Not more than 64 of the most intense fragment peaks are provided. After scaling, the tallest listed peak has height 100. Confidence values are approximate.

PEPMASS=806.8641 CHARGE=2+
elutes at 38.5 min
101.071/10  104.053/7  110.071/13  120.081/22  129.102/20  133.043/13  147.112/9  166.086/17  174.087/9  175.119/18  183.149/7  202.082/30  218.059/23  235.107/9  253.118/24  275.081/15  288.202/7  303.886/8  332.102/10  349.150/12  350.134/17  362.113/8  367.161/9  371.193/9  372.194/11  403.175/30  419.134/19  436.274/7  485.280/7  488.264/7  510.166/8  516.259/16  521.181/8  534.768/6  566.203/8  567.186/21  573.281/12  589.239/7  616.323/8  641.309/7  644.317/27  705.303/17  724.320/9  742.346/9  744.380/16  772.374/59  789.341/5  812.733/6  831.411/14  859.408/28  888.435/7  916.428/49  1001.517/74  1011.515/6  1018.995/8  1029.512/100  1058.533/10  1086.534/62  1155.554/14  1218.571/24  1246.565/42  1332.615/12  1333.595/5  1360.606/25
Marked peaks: [(101.071, "immonium Q"), (104.053, "immonium M"), (120.081, "immonium F"), (133.043, "immonium C(cam)"), (166.086, "y1"), (174.087, "internal-NS-CO"), (202.082, "internal-NS"), (218.059, "internal-GC[Carbamidomethyl]"), (235.107, "y2-H2O"), (253.118, "y2"), (275.081, "internal-C[Carbamidomethyl]N"), (332.102, "internal-GC[Carbamidomethyl]N"), (349.150, "y3-H2O"), (350.134, "y3-NH3"), (362.113, "internal-C[Carbamidomethyl]NS"), (367.161, "y3"), (403.175, "b3"), (419.134, "internal-GC[Carbamidomethyl]NS"), (488.264, "a4"), (510.166, "y4-NH3"), (516.259, "b4"), (534.768, "b11-H2O(2+)"), (566.203, "y5-H2O"), (567.186, "y5-NH3"), (573.281, "b5"), (616.323, "a6"), (644.317, "b6"), (724.320, "b14(2+)"), (744.380, "a7"), (772.374, "b7"), (831.411, "a8"), (859.408, "b8"), (888.435, "a9"), (916.428, "b9"), (1001.517, "a10"), (1029.512, "b10"), (1058.533, "a11"), (1086.534, "b11"), (1218.571, "a12"), (1246.565, "b12"), (1332.615, "a13"), (1360.606, "b13")]
Top hit: MDRIGAQSGLGC[Carbamidomethyl]NSF
Certainty: 99%
Modified residues: carbamidomethylation on C12 | Error: +0.2 ppm | Explained intensity: 82% | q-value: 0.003 | Source protein: Natriuretic peptides A (NPPA, P01160) | Precursor neutral mass: 1611.714 Da | Cleavage: one end was not made by the enzyme

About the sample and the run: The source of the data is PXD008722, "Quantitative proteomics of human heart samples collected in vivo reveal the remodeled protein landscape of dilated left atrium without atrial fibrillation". The analysed material came from Homo sapiens. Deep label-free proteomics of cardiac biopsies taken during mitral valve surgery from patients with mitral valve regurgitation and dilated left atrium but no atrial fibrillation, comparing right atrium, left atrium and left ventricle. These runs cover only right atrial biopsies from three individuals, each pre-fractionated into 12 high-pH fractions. Sample details: material: right atrium biopsy; clinical group: mitral valve regurgitation; fraction: 11. Proteolysis: trypsin. MS2 spectra: HCD, acquired on Q Exactive.